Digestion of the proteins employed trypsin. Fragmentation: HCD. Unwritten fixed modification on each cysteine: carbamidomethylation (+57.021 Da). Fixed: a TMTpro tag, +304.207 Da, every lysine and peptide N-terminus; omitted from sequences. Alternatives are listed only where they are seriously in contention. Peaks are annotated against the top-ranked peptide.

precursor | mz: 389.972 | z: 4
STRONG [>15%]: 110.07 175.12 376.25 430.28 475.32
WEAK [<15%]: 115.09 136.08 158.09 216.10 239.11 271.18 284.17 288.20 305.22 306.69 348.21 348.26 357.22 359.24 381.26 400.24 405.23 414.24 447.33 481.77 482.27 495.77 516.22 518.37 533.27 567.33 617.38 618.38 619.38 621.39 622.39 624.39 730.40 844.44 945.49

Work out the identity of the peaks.
| m/z | ion |
|---|---|
| 175.12 | y1 |
| 288.20 | y2 |
| 359.24 | y3 |
| 430.28 | y4 |
| 567.33 | y5 |
| 284.17 | y5++ |
| 730.40 | y6 |
| 844.44 | y7 |
| 945.49 | y8 |
| 376.25 | b1 |
| 475.32 | b2 |
| 306.69 | b3++ |
| 357.22 | b4++ |
| 414.24 | b5++ |
| 495.77 | b6++ |
| 158.09 | y1-NH3 |
| 271.18 | y2-NH3 |
| 348.21 | b4-H2O++ |
| 405.23 | b5-H2O++ |
| 348.26 | a1 |
| 447.33 | a2 |
| 216.10 | int(TN) |
| 239.11 | int(HT) |
| 516.22 | int(HTNY) |
| 110.07 | imm H |
| 136.08 | imm Y |
| 305.22 | cleaved tag |

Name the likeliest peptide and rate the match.
* AVHTNYHAALR (0.99)

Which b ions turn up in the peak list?
b1, b2, b3, b4, b5 and b6.